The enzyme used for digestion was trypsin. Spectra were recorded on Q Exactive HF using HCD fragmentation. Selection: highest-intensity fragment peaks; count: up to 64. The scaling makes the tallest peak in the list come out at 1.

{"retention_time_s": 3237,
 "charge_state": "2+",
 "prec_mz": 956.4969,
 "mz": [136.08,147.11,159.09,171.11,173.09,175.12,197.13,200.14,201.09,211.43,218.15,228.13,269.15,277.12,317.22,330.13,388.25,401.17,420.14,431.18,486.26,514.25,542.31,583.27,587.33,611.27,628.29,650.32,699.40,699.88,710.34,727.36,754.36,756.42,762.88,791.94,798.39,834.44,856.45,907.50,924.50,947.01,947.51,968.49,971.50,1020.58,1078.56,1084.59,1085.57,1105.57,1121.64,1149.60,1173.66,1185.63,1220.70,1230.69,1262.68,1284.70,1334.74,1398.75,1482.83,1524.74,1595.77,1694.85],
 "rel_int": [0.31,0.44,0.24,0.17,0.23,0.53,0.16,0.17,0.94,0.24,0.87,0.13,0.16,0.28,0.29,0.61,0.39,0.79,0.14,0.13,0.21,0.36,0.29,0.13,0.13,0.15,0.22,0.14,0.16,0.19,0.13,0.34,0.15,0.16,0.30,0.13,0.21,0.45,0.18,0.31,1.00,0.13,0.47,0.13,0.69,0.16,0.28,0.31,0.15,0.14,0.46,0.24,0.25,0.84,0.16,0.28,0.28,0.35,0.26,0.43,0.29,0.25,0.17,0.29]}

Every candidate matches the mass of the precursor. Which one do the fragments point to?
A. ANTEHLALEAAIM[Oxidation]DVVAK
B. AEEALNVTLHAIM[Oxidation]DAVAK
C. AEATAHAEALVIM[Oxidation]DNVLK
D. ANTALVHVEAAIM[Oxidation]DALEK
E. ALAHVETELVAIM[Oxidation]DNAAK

B = AEEALNVTLHAIM[Oxidation]DAVAK.

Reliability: very strong, 99%
Peak annotations: 147.11 y1, 218.15 y2, 317.22 y3, 388.25 y4, 650.32 y6, 834.44 y8, 971.50 y9, 486.26 y9(2+), 1084.59 y10, 1185.63 y11, 1284.70 y12, 1398.75 y13, 699.88 y13(2+), 756.42 y14(2+), 791.94 y15(2+), 856.45 y16(2+), 201.09 b2, 330.13 b3, 401.17 b4, 514.25 b5, 628.29 b6, 727.36 b7, 1078.56 b10, 1149.60 b11, 1262.68 b12, 1524.74 b14, 762.88 b14(2+), 1595.77 b15, 798.39 b15(2+), 1694.85 b16, 200.14 y2-H2O, 907.50 y9-CH4SO, 1020.58 y10-CH4SO, 1121.64 y11-CH4SO, 1220.70 y12-CH4SO, 1334.74 y13-CH4SO, 611.27 b6-NH3, 710.34 b7-NH3, 754.36 b14-NH3(2+), 173.09 a2, 924.50 precursor-CH4SO(2+), 171.11 internal AV, 228.13 internal LN